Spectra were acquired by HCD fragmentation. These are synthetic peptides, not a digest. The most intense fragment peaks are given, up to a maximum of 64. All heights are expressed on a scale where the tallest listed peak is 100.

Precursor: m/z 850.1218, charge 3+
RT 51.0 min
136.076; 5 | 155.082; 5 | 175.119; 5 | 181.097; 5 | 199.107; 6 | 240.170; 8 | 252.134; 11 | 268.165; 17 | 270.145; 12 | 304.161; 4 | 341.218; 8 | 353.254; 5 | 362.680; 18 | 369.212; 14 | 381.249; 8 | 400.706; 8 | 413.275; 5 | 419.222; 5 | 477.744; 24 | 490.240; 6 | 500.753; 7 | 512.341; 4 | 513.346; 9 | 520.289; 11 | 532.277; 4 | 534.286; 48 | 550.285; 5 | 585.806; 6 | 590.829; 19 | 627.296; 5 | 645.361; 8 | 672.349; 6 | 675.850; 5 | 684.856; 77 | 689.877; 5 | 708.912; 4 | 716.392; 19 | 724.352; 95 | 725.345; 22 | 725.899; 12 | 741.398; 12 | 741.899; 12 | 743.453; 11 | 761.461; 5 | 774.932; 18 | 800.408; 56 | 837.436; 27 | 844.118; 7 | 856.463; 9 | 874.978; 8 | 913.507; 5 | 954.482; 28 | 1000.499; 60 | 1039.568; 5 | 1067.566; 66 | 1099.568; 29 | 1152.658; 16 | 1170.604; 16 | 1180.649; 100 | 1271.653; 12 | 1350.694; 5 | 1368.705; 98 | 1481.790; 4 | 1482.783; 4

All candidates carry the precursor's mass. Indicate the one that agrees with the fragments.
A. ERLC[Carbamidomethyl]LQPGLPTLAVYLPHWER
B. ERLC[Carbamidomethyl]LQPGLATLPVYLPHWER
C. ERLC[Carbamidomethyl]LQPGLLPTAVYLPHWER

Option C. Matched b and y ions stand at 27 for A, 24 for B and 32 for C.

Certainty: 0.99
Fragment matches: y1+ 175.119; y2+ 304.161; y3+ 490.240; y4+ 627.296; y5+ 724.352; y5++ 362.680; y6+ 837.436; y6++ 419.222; y7+ 1000.499; y7++ 500.753; y8+ 1099.568; y8++ 550.285; y9+ 1170.604; y9++ 585.806; y10+ 1271.653; y11+ 1368.705; y11++ 684.856; y12+ 1481.790; y12++ 741.398; y15++ 874.978; b5+ 672.349; b6+ 800.408; b6++ 400.706; b8+ 954.482; b8++ 477.744; b9+ 1067.566; b9++ 534.286; b10+ 1180.649; b10++ 590.829; b12++ 689.877; b14++ 774.932; b15++ 856.463; y11-H2O+ 1350.694; y11-H2O++ 675.850; b13-H2O++ 716.392; a9+ 1039.568; a10+ 1152.658; precursor-H2O+++ 844.118; internal-PG 155.082; internal-PT-H2O 181.097; internal-PT 199.107; internal-PTA-H2O 252.134; internal-PGL 268.165; internal-PTA 270.145; internal-PTAV 369.212; internal-PGLL 381.249; internal-PTAVY 532.277; internal-PTAVYL 645.361; immonium Y 136.076; y12++ isotope 741.899; y12+ isotope 1482.783